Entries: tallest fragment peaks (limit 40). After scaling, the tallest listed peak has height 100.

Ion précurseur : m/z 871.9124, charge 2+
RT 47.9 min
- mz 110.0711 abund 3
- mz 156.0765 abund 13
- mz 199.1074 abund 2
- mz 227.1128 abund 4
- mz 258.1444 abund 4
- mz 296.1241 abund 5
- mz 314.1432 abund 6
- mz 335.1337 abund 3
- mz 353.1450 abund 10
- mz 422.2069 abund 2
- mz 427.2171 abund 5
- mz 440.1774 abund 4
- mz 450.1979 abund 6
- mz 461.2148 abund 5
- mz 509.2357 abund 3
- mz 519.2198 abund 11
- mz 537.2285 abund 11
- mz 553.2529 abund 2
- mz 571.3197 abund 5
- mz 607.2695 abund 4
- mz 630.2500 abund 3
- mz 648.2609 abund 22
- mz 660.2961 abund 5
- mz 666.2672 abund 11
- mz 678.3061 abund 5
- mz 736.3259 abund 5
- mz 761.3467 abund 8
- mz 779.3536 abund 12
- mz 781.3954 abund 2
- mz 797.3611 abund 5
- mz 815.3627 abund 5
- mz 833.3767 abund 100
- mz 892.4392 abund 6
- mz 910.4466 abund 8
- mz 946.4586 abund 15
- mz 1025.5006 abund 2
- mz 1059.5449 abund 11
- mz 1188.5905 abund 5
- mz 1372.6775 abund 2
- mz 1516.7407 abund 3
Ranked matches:
- EPSGPSELIPSSTFSAH (prob. 99%)
Formula: C76H115N19O28
Calculated monoisotopic mass: 1741.8159 Da
Precursor mass error: -3.2 ppm
Share of listed intensity explained: 75%
Protein match: Protein LTV1 homolog (LTV1, Q96GA3)
Taxon: Homo sapiens
Ions assigned: 833.3767 [y8], 946.4586 [y9], 156.0765 [y1], 779.3536 [b8-H2O], 1059.5449 [y10], 537.2285 [b6-H2O], 666.2672 [b7-H2O], 353.1450 [b4-H2O], 910.4466 [b9], 314.1432 [y3], 450.1979 [b5-H2O], 892.4392 [b9-H2O], 296.1241 [b3-H2O], 1188.5905 [y11], 736.3259 [y7], 815.3627 [y8-H2O], 797.3611 [b8], 427.2171 [PSEL internal], 461.2148 [y4], 227.1128 [y2], 607.2695 [PSSTFS internal], 110.0711 [imm(H)], 199.1074 [a2], 1372.6775 [y13]

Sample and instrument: The sample was obtained from Homo sapiens. The peptide ions were fragmented by HCD.